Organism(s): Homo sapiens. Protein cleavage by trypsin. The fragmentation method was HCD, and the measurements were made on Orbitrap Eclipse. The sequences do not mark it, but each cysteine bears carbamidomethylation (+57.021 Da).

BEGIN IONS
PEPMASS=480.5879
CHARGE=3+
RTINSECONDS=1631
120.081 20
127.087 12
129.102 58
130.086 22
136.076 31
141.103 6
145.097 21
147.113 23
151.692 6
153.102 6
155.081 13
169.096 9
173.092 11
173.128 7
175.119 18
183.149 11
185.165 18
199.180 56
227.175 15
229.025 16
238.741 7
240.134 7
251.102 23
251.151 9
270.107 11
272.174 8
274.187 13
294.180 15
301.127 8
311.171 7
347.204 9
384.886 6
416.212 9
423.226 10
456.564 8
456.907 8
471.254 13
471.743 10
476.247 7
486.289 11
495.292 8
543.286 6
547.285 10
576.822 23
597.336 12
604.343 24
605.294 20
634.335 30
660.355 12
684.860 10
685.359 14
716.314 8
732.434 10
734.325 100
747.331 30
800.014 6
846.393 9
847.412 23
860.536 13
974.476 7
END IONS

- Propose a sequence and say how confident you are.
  {"ATDYEKKPNVFK": "near certain"}

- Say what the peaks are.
  m/z 120.081: immonium F
m/z 129.102: y1-H2O+
m/z 130.086: y1-NH3+
m/z 136.076: immonium Y
m/z 145.097: a2+
m/z 147.113: y1+
m/z 155.081: b2-H2O+
m/z 173.092: b2+
m/z 270.107: b3-H2O+
m/z 294.180: y2+
m/z 311.171: PNV internal
m/z 384.886: y9+++
m/z 423.226: y10+++
m/z 456.907: y11+++
m/z 486.289: y8-H2O++
m/z 495.292: y8++
m/z 576.822: y9++
m/z 604.343: y5+
m/z 634.335: y10++
m/z 684.860: y11++
m/z 685.359: y11++ isotope
m/z 732.434: y6+
m/z 860.536: y7+